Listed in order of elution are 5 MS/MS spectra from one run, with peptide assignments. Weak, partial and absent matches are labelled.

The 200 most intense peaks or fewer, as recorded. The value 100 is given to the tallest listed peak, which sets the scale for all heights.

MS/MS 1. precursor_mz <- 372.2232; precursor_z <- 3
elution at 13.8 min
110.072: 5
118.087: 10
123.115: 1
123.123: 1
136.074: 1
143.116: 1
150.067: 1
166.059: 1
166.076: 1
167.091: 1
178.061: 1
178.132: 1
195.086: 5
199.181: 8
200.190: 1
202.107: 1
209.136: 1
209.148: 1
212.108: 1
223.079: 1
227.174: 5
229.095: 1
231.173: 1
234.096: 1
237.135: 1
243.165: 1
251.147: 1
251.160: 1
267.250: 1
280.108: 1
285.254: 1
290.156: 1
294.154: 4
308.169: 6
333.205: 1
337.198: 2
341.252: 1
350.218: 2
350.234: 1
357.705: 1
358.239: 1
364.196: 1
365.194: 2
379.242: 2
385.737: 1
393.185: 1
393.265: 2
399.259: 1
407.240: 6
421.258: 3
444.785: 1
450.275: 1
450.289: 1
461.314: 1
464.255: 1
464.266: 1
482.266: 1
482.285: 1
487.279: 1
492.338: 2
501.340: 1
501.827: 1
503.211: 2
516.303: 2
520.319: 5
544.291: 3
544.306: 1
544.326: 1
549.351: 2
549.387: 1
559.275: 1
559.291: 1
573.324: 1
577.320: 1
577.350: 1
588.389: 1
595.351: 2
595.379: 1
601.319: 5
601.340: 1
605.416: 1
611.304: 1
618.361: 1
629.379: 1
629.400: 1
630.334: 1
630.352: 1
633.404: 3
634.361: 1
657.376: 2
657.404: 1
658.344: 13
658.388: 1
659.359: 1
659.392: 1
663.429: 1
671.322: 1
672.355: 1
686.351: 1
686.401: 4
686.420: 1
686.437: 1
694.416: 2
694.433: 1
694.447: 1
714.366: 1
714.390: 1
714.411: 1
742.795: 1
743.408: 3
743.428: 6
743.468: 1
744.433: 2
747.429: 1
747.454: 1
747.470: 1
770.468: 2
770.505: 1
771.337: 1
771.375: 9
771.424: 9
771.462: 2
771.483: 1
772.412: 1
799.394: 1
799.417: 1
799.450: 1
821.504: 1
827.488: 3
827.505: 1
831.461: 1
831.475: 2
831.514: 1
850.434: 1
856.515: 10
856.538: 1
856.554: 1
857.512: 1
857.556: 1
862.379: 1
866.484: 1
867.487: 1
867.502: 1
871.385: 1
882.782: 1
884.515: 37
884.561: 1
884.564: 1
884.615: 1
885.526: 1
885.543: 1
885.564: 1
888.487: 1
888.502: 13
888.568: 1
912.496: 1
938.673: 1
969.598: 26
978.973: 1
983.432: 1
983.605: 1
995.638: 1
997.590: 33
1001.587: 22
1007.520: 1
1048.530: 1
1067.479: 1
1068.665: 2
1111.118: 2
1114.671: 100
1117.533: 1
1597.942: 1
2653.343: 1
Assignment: ILGHVIHGGIV (99%)
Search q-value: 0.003
Peak annotations: 110.072 (imm(H)); 118.087 (y1+); 199.181 (a2+); 227.174 (b2+); 231.173 (y2+); 294.154 (internal GHV); 308.169 (internal LGH); 350.218 (internal HVI); 365.194 (internal IHGG); 385.737 (b7++); 407.240 (internal LGHV); 421.258 (b4+); 482.266 (y5+); 487.279 (internal HVIH); 520.319 (b5+); 595.351 (y6+); 605.416 (a6+); 633.404 (b6+); 694.433 (y7+); 770.468 (b7+); 827.488 (b8+); 831.475 (y8+); 856.515 (a9+); 857.512 (a9+ 13C); 866.484 (b9-H2O+); 867.487 (b9-H2O+ 13C); 884.515 (b9+); 888.502 (y9+); 969.598 (a10+); 997.590 (b10+); 1001.587 (y10+); 1114.671 (precursor+)

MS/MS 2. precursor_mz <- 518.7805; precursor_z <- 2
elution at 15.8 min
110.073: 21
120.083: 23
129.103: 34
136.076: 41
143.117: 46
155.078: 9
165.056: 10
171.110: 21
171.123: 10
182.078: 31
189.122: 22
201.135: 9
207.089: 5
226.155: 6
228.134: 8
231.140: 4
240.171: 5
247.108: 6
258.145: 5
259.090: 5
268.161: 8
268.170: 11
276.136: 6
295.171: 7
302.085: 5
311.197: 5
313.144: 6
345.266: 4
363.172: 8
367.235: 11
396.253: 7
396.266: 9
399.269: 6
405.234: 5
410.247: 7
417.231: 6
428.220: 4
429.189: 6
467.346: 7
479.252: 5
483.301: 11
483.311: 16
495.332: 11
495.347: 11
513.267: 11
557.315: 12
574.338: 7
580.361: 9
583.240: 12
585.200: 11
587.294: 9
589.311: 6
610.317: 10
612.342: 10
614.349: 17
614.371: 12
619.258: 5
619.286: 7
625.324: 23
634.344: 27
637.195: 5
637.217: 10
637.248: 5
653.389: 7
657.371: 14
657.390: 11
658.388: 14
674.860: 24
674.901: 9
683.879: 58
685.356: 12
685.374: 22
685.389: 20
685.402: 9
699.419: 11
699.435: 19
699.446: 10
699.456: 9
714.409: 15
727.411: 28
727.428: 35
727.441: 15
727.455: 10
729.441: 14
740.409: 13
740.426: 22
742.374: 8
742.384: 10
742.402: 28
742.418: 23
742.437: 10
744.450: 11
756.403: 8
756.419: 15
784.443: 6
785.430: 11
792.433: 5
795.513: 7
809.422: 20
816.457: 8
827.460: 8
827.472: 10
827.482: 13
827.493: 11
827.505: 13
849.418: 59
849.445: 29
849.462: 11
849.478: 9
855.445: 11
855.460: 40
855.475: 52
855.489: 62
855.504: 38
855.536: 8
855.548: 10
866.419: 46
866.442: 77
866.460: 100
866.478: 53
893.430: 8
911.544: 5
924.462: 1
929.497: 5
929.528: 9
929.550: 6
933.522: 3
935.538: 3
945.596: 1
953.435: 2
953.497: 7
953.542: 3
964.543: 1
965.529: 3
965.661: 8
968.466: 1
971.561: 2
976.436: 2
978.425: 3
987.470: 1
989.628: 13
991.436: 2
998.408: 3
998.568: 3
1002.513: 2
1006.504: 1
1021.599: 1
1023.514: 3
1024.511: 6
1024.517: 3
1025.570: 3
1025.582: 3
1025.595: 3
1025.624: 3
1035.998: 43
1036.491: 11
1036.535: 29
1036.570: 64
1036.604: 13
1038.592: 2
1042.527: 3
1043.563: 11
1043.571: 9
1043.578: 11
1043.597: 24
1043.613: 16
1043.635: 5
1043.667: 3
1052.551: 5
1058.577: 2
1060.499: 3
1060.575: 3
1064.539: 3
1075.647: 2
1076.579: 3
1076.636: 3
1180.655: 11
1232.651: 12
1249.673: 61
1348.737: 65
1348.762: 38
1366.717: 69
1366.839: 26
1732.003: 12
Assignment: AVGPRVFQY (70%); or other (30%)
Peak annotations: 120.083 (imm(F)); 136.076 (imm(Y)); 143.117 (a2+); 171.110 (b2+); 182.078 (y1+); 228.134 (b3+); 580.361 (b6+); 699.435 (a7+); 727.428 (b7+); 809.422 (y6+); 827.493 (a8+); 849.418 (y7-NH3+); 855.489 (b8+); 866.460 (y7+); 965.529 (y8+)

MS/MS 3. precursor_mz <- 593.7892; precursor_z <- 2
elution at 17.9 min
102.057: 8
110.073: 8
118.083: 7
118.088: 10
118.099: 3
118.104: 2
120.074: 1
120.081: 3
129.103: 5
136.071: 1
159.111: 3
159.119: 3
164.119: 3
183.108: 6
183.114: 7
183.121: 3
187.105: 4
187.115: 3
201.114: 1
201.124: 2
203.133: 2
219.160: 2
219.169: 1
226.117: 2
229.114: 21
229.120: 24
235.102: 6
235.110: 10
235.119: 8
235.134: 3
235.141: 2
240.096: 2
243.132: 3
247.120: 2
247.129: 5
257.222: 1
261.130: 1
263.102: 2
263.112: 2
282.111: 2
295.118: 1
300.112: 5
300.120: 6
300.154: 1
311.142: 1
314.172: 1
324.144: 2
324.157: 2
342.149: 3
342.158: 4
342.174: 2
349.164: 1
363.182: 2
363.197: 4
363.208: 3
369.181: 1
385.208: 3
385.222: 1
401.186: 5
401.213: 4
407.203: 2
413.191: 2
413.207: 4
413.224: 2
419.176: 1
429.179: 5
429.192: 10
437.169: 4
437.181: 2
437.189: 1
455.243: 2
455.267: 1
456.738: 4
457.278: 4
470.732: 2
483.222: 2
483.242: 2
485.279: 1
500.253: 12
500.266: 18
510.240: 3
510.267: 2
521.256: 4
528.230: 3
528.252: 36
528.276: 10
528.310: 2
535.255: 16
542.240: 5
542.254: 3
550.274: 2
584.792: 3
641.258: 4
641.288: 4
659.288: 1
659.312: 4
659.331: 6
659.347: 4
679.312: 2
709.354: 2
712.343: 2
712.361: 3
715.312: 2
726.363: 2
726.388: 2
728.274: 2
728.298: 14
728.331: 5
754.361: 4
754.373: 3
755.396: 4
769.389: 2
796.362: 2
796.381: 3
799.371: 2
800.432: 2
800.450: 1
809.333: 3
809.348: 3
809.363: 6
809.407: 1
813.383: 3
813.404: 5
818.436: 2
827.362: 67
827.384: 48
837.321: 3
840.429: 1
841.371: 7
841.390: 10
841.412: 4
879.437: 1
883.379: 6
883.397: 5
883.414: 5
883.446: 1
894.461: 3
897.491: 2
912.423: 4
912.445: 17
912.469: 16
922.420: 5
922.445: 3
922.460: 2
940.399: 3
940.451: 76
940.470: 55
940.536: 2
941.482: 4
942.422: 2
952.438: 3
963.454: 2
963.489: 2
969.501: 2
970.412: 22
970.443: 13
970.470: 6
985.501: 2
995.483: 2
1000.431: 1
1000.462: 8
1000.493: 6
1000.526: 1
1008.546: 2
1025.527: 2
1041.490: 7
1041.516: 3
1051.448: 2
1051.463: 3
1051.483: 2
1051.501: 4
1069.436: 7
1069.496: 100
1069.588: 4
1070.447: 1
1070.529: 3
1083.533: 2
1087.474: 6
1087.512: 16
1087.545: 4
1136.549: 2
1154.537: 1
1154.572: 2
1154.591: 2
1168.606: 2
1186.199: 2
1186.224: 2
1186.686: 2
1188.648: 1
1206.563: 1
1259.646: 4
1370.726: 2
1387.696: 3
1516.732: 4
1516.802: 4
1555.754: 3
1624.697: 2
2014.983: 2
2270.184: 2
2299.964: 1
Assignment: VSGFHPSDIEV (95%)
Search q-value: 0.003
Peak annotations: 110.073 (imm(H)); 118.088 (y1+); 120.081 (imm(F)); 159.111 (a2+); 187.105 (b2+); 226.117 (b3-H2O+); 229.120 (y2-H2O+); 235.119 (internal HP); 243.132 (internal IE); 247.129 (y2+); 282.111 (internal PSD-H2O); 300.120 (internal PSD); 342.158 (internal GFH); 437.181 (internal HPSD); 470.732 (b9++); 510.240 (b5-H2O+); 528.252 (b5+); 535.255 (b10++); 584.792 (precursor-H2O++); 659.331 (y6+); 712.343 (b7+); 796.381 (y7+); 799.371 (a8+); 809.363 (b8-H2O+); 827.362 (b8+); 922.445 (b9-H2O+); 940.451 (b9+); 1000.462 (y9+); 1051.501 (b10-H2O+); 1069.496 (b10+); 1087.512 (y10+)

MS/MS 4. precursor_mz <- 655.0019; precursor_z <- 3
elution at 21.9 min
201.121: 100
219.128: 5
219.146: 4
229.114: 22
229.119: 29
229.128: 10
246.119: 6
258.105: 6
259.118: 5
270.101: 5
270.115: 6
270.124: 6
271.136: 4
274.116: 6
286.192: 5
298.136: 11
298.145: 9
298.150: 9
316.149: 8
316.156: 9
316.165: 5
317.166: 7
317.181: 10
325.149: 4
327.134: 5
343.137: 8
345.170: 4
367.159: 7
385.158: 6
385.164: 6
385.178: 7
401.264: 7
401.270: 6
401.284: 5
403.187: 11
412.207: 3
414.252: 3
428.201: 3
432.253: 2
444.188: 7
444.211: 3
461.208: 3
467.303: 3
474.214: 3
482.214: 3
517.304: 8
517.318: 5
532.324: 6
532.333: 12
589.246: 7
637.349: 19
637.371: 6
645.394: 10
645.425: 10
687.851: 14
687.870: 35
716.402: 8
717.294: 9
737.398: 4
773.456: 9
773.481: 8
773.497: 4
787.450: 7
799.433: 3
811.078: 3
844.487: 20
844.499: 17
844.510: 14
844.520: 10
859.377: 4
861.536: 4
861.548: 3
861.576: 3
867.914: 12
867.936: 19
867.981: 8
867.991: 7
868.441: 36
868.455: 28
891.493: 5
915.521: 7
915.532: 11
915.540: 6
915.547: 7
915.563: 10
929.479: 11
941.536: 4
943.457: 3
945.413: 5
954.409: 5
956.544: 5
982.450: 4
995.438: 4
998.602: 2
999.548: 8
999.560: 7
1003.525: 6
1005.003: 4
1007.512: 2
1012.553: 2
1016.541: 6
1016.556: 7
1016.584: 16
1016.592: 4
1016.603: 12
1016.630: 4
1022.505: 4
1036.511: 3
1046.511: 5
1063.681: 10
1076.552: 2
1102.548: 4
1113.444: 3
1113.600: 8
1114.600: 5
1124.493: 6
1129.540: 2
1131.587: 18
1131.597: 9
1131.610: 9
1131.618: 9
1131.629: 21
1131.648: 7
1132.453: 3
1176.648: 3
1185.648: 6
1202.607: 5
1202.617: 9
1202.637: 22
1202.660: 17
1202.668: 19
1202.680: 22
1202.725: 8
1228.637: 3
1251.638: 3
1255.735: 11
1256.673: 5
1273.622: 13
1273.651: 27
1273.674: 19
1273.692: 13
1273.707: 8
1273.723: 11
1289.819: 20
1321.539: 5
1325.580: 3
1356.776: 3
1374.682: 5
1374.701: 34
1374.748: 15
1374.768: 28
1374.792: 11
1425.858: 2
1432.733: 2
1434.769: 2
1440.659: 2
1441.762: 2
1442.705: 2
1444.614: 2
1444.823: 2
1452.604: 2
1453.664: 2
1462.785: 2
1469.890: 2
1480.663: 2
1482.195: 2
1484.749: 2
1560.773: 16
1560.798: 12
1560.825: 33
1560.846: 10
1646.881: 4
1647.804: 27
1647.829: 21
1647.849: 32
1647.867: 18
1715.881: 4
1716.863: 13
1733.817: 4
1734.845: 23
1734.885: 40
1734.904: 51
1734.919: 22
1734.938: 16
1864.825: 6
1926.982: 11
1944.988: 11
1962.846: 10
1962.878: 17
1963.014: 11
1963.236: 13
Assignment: DLSESGLCRLEEVFRIP (75%); or other (25%)
Peak annotations: 201.121 (a2+); 229.119 (b2+); 298.136 (b3-H2O+); 316.149 (b3+); 532.324 (y4+); 589.246 (b6+); 687.870 (y11++); 716.402 (y12++); 867.936 (b15++); 868.441 (b15++ 13C); 1374.748 (y11+); 1647.849 (y14+); 1716.863 (b15-H2O+); 1734.845 (b15+); 1734.885 (y15+)

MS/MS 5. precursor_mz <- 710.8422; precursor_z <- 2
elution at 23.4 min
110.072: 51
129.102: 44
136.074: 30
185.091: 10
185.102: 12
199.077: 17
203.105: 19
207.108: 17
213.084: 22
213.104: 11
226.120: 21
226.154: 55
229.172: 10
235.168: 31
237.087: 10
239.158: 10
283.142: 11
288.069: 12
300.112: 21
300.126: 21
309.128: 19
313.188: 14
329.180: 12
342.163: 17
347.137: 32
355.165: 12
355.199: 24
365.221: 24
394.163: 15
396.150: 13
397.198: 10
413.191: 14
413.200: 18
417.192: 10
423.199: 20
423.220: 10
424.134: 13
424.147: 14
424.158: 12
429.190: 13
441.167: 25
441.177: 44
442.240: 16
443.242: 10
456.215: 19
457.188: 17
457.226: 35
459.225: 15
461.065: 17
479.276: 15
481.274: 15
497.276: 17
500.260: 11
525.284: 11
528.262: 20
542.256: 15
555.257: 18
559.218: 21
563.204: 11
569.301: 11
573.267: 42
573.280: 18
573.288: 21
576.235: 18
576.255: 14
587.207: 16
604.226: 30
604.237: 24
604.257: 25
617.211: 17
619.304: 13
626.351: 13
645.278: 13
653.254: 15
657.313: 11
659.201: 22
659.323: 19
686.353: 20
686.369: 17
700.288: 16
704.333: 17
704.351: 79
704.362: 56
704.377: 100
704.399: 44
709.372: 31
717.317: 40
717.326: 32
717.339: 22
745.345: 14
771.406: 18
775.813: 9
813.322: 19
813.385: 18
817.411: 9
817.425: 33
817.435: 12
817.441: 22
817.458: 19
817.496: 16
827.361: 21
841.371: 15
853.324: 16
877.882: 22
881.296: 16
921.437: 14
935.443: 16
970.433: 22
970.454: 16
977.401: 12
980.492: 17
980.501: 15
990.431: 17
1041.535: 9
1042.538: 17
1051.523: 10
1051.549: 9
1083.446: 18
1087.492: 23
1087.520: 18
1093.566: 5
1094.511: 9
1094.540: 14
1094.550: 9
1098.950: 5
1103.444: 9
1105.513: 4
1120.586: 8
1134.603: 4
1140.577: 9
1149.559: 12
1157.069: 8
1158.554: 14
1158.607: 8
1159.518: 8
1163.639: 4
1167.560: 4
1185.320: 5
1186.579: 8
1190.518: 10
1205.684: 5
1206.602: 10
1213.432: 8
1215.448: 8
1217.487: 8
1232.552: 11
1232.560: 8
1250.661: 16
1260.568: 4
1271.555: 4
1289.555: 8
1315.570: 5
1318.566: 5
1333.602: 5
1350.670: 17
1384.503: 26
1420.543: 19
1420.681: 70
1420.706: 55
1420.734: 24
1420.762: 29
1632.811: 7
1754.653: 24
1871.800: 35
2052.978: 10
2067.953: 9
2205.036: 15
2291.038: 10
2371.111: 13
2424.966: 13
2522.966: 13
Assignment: DPNNYLPKESML (90%)
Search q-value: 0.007
Peak annotations: 136.074 (imm(Y)); 185.091 (a2+); 213.084 (b2+); 424.147 (b4-NH3+); 441.177 (b4+); 576.235 (a5+); 587.207 (b5-NH3+); 604.237 (b5+); 686.353 (y6-H2O+); 700.288 (b6-NH3+); 704.362 (y6+); 717.317 (b6+); 817.441 (y7+); 980.501 (y8+); 1094.540 (y9+); 1158.554 (b10+); 1271.555 (b11-H2O+); 1289.555 (b11+)

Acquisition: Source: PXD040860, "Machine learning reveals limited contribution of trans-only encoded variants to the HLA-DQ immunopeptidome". Organism(s): Homo sapiens. Sample conditions: run type: fraction series; strain: IHW09072; material: HLA-homozygous B lymphoblastoid cells; medium: RPMI with 15% fetal bovine serum and sodium pyruvate; extract: HLA-DQ-bound peptides (SPVL3 antibody affinity eluate); fraction: RP-HPLC fraction 21. No digest: the peptides were measured without adding a protease. Measurements were performed with TripleTOF 5600 as the instrument.